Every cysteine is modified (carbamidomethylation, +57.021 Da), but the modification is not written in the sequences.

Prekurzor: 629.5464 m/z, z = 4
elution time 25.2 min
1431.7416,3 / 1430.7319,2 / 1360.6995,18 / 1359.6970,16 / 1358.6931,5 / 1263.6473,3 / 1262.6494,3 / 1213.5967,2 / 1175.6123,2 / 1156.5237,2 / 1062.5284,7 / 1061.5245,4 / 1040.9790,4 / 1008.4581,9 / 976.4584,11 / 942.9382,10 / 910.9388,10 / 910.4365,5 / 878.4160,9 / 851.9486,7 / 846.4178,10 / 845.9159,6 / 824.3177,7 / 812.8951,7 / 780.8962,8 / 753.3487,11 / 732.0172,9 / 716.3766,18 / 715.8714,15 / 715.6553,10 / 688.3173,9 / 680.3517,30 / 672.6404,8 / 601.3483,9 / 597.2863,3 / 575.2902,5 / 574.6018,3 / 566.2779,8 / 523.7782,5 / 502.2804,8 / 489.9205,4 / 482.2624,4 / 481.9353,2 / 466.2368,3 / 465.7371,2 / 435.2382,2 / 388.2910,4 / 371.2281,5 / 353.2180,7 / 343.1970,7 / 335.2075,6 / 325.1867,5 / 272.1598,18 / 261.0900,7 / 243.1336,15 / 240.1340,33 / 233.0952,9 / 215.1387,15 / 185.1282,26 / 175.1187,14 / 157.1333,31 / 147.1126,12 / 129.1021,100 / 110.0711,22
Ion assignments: 175.1187: y1 | 435.2382: y3 | 566.2779: y4 | 466.2368: y7^2 | 812.8951: y13^2 | 878.4160: y14^2 | 942.9382: y15^2 | 1008.4581: y16^2 | 672.6404: y16^3 | 715.6553: y17^3 | 753.3487: y18^3 | 597.2863: y19^4 | 371.2281: b3 | 574.6018: b14^3 | 1040.9790: b17^2 | 732.0172: b18^3 | 1360.6995: y11-64 | 1431.7416: y12-64 | 780.8962: y13-64^2 | 846.4178: y14-64^2 | 910.9388: y15-64^2 | 976.4584: y16-64^2 | 240.1340: b2-18 | 353.2180: b3-18 | 482.2624: b4-18 | 110.0711: imm. H
Best candidate: EKLEMEMEAARHEHQ[+0.9840]VMLM[+15.9949]R (prob. 65%); alternatively EKLEMEMEAARHEHQ[+0.9840]VM[+15.9949]LMR (prob. 10%); alternatively EKLEMEMEAAR[+0.9840]HEHQVMLM[+15.9949]R (prob. 5%)
The fragments leave the site open.
From protein: Non-POU domain-containing octamer-binding protein (NONO, Q15233) | Protein positions: 294-313 | Protein's organism: Homo sapiens | Observed mass: 2514.156 Da

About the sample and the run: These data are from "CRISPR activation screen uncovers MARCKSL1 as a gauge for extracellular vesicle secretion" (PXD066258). The sample material stems from Homo sapiens. Enzyme: trypsin. Fragmented using HCD.